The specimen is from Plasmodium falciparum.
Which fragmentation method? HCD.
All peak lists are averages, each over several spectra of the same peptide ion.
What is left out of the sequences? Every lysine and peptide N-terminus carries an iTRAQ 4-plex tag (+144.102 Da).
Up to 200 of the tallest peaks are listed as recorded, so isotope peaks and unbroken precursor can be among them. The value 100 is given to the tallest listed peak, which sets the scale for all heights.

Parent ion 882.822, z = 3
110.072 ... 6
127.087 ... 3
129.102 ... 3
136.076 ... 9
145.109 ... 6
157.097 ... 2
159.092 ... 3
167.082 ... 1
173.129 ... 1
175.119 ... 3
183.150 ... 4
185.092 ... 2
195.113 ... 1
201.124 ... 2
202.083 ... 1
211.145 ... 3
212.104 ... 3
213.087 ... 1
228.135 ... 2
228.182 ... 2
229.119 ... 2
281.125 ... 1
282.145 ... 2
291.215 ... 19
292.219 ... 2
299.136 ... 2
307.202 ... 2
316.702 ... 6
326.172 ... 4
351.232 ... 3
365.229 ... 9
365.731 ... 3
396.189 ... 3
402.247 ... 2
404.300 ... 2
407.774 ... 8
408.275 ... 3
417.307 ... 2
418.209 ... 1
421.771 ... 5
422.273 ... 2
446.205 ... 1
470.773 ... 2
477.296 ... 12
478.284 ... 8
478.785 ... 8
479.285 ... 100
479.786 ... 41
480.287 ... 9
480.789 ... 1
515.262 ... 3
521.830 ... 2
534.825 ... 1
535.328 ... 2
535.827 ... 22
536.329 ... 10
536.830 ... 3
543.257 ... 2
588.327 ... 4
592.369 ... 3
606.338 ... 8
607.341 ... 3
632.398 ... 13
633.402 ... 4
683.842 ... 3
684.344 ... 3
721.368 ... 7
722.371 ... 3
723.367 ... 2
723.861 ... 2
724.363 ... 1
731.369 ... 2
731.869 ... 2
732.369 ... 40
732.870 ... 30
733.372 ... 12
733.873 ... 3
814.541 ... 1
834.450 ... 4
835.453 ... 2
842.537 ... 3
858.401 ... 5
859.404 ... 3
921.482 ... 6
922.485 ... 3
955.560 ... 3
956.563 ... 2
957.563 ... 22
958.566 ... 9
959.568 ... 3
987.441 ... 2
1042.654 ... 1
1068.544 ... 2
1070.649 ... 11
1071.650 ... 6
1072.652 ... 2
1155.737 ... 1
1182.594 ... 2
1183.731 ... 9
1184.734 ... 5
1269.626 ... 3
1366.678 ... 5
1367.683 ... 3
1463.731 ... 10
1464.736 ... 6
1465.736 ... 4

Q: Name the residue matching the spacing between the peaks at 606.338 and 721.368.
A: Peak-to-peak difference 115.030; matches aspartate (D), residue mass 115.027.

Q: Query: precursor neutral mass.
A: Mass (neutral) 2645.444 Da, computed as (m/z − 1.00728) × 3.

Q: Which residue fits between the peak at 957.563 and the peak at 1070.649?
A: The residue mass of leucine or isoleucine (L/I) is 113.084, which matches the gap of 113.086.

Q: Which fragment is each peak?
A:
y1 291.215
y2 477.296
y3 606.338
y4 721.368
y5 834.450
y6 921.482
y7 1068.544
y8 1182.594
y9 1269.626
y10 1366.678
y10 2+ 683.842
y11 1463.731
y11 2+ 732.369
b1 417.307
b3 632.398
b3 2+ 316.702
b4 2+ 365.229
b5 842.537
b5 2+ 421.771
b6 957.563
b6 2+ 479.285
b7 1070.649
b7 2+ 535.827
b8 1183.731
b8 2+ 592.369
y3-H2O 588.327
y11-NH3 2+ 723.861
b6-NH3 2+ 470.773
a5 814.541
a7 1042.654
a8 1155.737
internal PS-CO 157.097
internal PS-H2O 167.082
internal SL-CO 173.129
internal PL-CO 183.150
internal PS 185.092
internal PP 195.113
internal SL 201.124
internal SN 202.083
internal PL 211.145
internal NP 212.104
internal LD 229.119
internal PSN-H2O 281.125
internal PPS 282.145
internal PSN 299.136
internal PLD 326.172
internal PPSN 396.189
internal PSNF 446.205
internal PPSNF 543.257
immonium W 159.092
whole tag 145.109
y1 13C 292.219
b4 2+ 13C 365.731
b5 2+ 13C 422.273
b6 2+ 13C 479.786
b6 2+ 13C2 480.287
b6 2+ 13C3 480.789
b7 2+ 13C 536.329
b7 2+ 13C2 536.830
y3 13C 607.341
b3 13C 633.402
y10 2+ 13C 684.344
y4 13C 722.371
y4 13C2 723.367
y11-NH3 2+ 13C 724.363
y11 2+ 13C 732.870
y11 2+ 13C2 733.372
y11 2+ 13C3 733.873
y5 13C 835.453
y6 13C 922.485
b6 13C 958.566
b6 13C2 959.568
b7 13C 1071.650
b7 13C2 1072.652
b8 13C 1184.734
y10 13C 1367.683
y11 13C 1464.736
y11 13C2 1465.736

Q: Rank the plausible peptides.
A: KTNPLDLLPPSNFSLDEWK
Conf.: confident

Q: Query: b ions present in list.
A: b1, b3, b4, b5, b6, b7 and b8.